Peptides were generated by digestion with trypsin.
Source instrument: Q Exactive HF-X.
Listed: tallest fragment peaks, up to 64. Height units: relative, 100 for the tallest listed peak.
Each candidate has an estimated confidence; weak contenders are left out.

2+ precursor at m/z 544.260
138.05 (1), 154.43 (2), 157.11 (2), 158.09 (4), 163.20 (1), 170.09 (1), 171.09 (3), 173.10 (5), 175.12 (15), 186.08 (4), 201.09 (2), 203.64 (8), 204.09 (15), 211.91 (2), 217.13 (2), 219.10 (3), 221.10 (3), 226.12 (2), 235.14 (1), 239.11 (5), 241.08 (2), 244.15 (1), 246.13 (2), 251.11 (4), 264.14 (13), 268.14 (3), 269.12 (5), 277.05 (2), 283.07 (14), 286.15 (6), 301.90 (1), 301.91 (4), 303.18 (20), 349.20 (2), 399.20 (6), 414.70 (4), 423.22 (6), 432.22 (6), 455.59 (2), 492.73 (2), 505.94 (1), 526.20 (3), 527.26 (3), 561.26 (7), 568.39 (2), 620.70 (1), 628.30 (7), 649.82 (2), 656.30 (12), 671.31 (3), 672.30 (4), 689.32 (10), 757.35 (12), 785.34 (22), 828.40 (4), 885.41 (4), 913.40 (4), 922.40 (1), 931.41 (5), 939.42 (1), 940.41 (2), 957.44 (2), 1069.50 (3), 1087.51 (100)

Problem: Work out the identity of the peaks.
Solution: y1-H2O (157.11) | y1-NH3 (158.09) | y1 (175.12) | y2-NH3 (286.15) | y2 (303.18) | b3 (399.20) | y6-NH3^2 (414.70) | y6^2 (423.22) | y3 (432.22) | b4 (527.26) | y4 (561.26) | a5 (628.30) | b5 (656.30) | y5-H2O (671.31) | y5-NH3 (672.30) | y5 (689.32) | a6 (757.35) | b6 (785.34) | y6-NH3 (828.40) | a7 (885.41) | b7 (913.40) | y7-NH3 (957.44) | precursor (1087.51)

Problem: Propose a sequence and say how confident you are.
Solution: (+42.01)-AERQEEQR
Conf.: very high

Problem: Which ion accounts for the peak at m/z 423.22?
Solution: m/z 423.22 is y6^2: the last 6 residues (RQEEQR), charge 2+.

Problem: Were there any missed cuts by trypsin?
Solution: Cleavage did not occur after R3; the total is 1.

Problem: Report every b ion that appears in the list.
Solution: b3, b4, b5, b6 and b7.

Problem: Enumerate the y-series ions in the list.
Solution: y1, y2, y3, y4, y5 and y6.